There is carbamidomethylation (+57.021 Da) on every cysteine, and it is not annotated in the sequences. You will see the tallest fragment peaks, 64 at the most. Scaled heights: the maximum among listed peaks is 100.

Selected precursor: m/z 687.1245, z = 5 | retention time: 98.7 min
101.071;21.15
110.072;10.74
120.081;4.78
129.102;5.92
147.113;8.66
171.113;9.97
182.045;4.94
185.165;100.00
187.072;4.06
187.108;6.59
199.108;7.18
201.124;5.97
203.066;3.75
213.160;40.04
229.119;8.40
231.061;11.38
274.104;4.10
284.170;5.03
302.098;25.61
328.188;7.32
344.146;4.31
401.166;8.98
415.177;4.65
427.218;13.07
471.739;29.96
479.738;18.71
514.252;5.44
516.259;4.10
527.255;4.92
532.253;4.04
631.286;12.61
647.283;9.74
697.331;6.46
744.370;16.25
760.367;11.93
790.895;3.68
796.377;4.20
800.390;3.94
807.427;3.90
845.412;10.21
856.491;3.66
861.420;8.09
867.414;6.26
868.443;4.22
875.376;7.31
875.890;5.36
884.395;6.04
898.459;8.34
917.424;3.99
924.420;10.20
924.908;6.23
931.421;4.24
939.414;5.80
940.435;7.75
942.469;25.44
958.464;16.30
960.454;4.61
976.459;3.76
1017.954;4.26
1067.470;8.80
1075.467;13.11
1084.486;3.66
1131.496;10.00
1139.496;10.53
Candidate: VLDDAVGIDHGFMTTIHSYTGDQPTLDTM[Oxidation]HK (low, 55%) or VLDDAVGIDHGFM[Oxidation]TTIHSYTGDQPTLDTMHK (very low, 30%)
The site of the modification is ambiguous.
Peak annotations (best match): imm. Q 101.07, imm. H 110.07, imm. F 120.08, y1-H2O+ 129.10, y1+ 147.11, AV internal 171.11, a2+ 185.17, DA internal 187.07, PT internal 199.11, LD-CO internal 201.12, DD-CO internal 203.07, b2+ 213.16, LD internal 229.12, DD internal 231.06, TGD internal 274.10, y2+ 284.17, DDA internal 302.10, b3+ 328.19, LDD internal 344.15, DDAV internal 401.17, PTLD internal 427.22, y8++ 479.74, b5+ 514.25, y4+ 532.25, y5+ 647.28, y6+ 760.37, y7+ 861.42, b9+ 898.46, y25+++ 940.44, y8+ 958.46

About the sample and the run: The protease used was trypsin. Instrument: Orbitrap Exploris 480, HCD.